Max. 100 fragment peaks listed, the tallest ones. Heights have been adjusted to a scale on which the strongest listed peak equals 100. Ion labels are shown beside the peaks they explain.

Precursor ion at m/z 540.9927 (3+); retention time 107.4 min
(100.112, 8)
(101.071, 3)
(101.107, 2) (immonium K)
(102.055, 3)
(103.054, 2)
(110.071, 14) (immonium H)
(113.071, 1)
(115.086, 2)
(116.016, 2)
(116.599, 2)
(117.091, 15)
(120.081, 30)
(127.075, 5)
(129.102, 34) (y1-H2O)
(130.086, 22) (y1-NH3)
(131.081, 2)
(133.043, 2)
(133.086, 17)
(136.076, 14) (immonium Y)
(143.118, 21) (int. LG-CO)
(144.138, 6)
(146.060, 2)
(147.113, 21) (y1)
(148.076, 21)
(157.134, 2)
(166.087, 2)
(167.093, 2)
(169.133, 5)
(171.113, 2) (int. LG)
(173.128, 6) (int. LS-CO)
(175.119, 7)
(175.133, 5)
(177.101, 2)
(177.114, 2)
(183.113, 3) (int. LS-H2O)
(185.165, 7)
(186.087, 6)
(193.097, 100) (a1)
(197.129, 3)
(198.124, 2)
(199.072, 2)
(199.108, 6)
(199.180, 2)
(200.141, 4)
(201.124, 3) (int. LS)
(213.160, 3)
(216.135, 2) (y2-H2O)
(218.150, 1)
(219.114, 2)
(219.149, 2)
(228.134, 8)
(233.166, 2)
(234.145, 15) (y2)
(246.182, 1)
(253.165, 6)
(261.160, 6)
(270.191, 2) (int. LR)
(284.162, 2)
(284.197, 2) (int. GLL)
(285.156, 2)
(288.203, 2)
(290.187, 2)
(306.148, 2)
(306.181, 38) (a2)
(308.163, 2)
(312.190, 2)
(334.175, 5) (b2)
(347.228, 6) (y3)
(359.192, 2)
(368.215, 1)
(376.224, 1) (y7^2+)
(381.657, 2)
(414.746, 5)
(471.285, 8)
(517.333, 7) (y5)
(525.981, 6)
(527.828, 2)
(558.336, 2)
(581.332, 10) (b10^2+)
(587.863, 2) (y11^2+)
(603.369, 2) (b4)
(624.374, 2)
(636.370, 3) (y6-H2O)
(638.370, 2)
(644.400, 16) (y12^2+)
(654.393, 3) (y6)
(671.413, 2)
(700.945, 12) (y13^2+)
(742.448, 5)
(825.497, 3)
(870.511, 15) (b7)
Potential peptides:
1) (cam)-YLLRPLGPHGLLSK - probable
Intensity explained: 59% | Cleavages seen: 11 of 13 | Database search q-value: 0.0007 | Protein: Heparanase (HPSE, Q9Y251) | Location: 478-491 | Precursor neutral mass: 1619.956 Da | Residues the ladder does not order: P5-G7

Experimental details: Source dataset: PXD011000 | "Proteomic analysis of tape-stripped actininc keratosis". Sample organism: Homo sapiens. Recorded for this sample: material: skin stratum corneum (tape strip); clinical group: actinic keratosis lesion. Proteins were cut into peptides with trypsin. The instrument was Q Exactive, and the fragmentation method was HCD.